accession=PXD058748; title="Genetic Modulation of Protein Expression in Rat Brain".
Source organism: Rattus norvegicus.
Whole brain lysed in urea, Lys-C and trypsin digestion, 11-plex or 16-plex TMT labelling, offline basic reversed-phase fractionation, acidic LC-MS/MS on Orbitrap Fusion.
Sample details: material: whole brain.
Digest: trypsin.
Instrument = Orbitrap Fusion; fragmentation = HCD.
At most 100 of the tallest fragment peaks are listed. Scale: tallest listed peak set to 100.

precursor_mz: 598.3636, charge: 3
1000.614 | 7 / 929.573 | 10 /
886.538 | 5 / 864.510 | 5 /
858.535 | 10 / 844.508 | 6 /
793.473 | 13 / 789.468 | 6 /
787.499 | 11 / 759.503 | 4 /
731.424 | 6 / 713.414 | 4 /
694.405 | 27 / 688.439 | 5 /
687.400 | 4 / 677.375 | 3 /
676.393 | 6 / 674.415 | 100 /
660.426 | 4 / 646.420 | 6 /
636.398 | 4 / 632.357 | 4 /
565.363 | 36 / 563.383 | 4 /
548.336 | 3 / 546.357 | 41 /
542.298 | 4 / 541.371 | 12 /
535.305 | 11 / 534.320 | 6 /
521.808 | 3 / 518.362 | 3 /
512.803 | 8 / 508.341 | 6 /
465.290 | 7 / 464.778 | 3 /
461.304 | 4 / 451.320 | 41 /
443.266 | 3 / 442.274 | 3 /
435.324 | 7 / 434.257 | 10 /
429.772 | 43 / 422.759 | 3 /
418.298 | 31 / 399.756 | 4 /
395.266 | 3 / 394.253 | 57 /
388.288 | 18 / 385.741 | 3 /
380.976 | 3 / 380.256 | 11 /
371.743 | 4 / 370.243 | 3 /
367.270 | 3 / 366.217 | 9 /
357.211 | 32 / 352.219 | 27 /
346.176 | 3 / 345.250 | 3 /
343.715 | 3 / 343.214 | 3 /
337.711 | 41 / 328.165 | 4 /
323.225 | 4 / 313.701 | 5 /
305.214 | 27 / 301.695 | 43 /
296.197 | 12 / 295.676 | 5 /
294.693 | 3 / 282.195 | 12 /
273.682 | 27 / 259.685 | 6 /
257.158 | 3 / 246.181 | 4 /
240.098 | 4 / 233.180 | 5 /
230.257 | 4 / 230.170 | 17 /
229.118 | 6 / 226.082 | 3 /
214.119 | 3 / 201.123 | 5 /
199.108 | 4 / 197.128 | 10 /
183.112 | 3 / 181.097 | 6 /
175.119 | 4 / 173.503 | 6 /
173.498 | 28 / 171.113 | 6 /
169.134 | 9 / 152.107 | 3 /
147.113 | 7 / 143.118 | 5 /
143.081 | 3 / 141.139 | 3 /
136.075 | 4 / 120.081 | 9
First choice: [TMTpro]-LQQIAAAVENK[TMTpro]
Probability: 0.99
PTMs: a TMTpro tag on the N-terminus and a TMTpro tag on K11
Chemical formula: C67[13C]14H139N17[15N]4O23
Calculated mass: 1792.0704 Da
Error: -0.8 ppm
Matched intensity: 36%
Bond coverage: 10 of 10
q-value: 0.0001
From protein: Plexin-B1 (Plxnb1, D3ZDX5)
Residues: 2107-2117
Organism: Rattus norvegicus
Residues whose order the peaks leave open: none
Peak labels:
214.119  internal-AAA
305.214  cleaved tag
418.298  b1
451.320  y1
518.362  a2
546.357  b2
548.336  y2-NH3
565.363  y2
646.420  a3
674.415  b3
676.393  y3-H2O
677.375  y3-NH3
694.405  y3
759.503  a4
787.499  b4
793.473  y4
858.535  b5
864.510  y5
929.573  b6
1000.614  b7